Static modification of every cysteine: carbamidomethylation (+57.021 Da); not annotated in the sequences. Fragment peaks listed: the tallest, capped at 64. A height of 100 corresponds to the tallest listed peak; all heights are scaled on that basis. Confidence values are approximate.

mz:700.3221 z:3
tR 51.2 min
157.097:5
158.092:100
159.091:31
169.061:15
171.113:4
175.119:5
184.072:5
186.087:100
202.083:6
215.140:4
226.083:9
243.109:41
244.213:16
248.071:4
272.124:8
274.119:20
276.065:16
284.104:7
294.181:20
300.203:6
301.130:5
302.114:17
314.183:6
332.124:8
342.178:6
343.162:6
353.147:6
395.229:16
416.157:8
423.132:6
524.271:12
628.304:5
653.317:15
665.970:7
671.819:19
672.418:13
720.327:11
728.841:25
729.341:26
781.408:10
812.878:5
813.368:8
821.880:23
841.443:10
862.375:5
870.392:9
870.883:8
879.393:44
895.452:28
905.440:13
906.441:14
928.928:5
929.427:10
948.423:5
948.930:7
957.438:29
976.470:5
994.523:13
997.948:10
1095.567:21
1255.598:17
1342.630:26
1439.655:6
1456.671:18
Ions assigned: y2 (294.181) | y3 (395.229) | y4 (524.271) | y5 (653.317) | y6 (781.408) | y7 (895.452) | y8 (994.523) | y9 (1095.567) | y10 (1255.598) | y10 2+ (628.304) | y11 (1342.630) | y11 2+ (671.819) | y12 (1456.671) | y12 2+ (728.841) | y13 2+ (821.880) | y14 2+ (879.393) | y15 2+ (928.928) | y16 2+ (957.438) | b2 (186.087) | b3 (243.109) | b4 (342.178) | y12-NH3 (1439.655) | y12-NH3 2+ (720.327) | y13-H2O 2+ (812.878) | y13-NH3 2+ (813.368) | y14-H2O 2+ (870.392) | y14-NH3 2+ (870.883) | y16-NH3 2+ (948.930) | b2-NH3 (169.061) | b3-NH3 (226.083) | a2 (158.092) | a4 (314.183) | internal-GV (157.097) | internal-NS-H2O (184.072) | internal-NS (202.083) | internal-SC (248.071) | internal-GVD (272.124) | internal-DW-CO (274.119) | internal-WN (301.130) | internal-DW (302.114) | internal-AGVD (343.162) | internal-DWN (416.157) | Imm-W (159.091) | y12 2+ isotope (729.341) | y15 2+ isotope (929.427)
Call: NAGVDWNSCTVNKEETFK
Probability: 99%
Lower-ranked matches: nothing close
PTMs: only the fixed ones | Molecular formula: C89H135N25O32S | Monoisotopic mass: 2097.9426 Da | Matched intensity: 84% | Bond coverage: 15 of 17 | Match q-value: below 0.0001 | Source protein: Fe-hydrogenase, putative (EHI_073390, C4LXK4) | Organism: Entamoeba histolytica | Residues the ladder does not order: N1-A2, F17-K18

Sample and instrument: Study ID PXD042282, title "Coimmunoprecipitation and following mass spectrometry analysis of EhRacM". Organism of origin: Entamoeba histolytica HM-1:IMSS. Sample details: strain: HM-1:IMSS; material: trophozoites; genotype: HA-EhRacM overexpression; treatment: DSP crosslinking; medium: BIS medium; extract: anti-HA co-immunoprecipitation eluate. Digested with trypsin. Data were collected on Orbitrap Fusion Lumos.